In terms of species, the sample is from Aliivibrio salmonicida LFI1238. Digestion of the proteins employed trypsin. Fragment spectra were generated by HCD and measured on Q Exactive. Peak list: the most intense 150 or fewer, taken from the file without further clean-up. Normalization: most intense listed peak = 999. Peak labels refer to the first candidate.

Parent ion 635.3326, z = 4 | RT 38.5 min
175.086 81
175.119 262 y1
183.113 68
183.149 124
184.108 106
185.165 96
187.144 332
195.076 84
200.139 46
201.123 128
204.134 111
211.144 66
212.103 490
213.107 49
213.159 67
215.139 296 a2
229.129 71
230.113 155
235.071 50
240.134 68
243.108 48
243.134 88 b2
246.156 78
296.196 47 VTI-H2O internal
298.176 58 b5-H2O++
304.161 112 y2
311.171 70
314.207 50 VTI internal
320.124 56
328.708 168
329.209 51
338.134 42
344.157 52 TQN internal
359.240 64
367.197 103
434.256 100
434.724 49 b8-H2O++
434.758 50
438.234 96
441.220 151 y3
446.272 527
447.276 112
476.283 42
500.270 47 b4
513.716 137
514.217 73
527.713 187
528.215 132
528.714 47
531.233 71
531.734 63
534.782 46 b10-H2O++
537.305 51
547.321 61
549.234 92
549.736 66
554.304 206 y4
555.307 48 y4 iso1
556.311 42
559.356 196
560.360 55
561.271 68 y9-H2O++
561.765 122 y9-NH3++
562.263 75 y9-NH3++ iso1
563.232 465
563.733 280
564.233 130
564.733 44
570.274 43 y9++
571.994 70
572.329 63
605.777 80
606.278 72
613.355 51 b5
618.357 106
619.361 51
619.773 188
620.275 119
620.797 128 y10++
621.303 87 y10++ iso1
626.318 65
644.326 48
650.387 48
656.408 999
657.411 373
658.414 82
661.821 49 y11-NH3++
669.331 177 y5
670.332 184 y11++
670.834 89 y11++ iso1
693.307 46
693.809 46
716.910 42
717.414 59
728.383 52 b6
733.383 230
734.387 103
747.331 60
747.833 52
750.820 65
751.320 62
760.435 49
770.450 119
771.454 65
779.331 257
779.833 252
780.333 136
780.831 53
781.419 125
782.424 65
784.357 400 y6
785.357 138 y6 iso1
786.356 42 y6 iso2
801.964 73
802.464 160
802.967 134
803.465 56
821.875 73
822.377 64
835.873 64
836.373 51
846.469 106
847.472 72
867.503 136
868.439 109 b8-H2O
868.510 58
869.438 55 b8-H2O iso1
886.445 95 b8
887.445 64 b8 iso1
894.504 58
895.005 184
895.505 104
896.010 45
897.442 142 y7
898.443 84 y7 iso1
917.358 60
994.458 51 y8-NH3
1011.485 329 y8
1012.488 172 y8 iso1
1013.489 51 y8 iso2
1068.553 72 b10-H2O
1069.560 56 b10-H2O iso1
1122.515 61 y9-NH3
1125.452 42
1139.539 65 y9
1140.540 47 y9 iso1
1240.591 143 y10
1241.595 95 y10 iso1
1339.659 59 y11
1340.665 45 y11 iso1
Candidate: LEKELDGTVTIVTQNIDDLHER - firm, 99%
Elemental formula: C108H180N30O40
Calculated monoisotopic mass: 2537.2973 Da
Error: +1.6 ppm
Intensity explained: 30%
Backbone bonds with an ion: 16 of 21
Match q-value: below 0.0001
Residues the ladder does not order: L1-E2, K3-E4, G7-T8, V9-I11